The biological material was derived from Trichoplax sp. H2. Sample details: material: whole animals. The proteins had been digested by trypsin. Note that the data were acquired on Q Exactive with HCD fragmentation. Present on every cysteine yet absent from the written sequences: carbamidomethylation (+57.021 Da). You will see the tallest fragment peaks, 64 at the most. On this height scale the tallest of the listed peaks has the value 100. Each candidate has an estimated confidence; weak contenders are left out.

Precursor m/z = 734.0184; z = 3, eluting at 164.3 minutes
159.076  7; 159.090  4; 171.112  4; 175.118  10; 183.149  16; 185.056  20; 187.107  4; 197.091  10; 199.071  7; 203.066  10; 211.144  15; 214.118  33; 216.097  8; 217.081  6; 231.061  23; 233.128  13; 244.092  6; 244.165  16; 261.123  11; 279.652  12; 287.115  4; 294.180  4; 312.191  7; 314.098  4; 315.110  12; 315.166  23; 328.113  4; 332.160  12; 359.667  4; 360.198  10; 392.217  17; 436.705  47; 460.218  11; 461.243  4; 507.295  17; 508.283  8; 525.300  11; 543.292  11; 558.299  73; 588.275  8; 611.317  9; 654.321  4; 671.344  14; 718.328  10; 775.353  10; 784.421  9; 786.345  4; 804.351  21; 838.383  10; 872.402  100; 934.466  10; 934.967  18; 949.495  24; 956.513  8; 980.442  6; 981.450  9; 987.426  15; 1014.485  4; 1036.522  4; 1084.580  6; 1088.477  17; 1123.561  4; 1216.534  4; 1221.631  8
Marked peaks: {"y1": 175.118, "y3": 360.198, "y4": 461.243, "y5": 558.299, "y5^2+": 279.652, "y6": 718.328, "y6^2+": 359.667, "y7": 775.353, "y8": 872.402, "y8^2+": 436.705, "y9": 987.426, "y10": 1088.477, "y11": 1216.534, "y15^2+": 838.383, "b2": 214.118, "b3": 315.166, "b5": 525.300, "b2-NH3": 197.091, "b5-H2O": 507.295, "int. TG": 159.076, "int. PL-CO": 183.149, "int. TD-H2O": 199.071, "int. PL": 211.144, "int. NT": 216.097, "int. TD": 217.081, "int. PY-CO": 233.128, "int. PY": 261.123, "int. TPL-H2O": 294.180, "int. TPL": 312.191, "int. PGC": 315.110, "int. PYA": 332.160, "int. PYAQ": 460.218, "int. PYAQQ": 588.275}
Top candidate: VNTPLPYAQQTDPGCPTGQR (confidence 99%)
PTMs: only the fixed ones | Chemical formula: C93H146N28O32S | Calculated mass: 2199.0379 Da | Share of listed intensity explained: 65%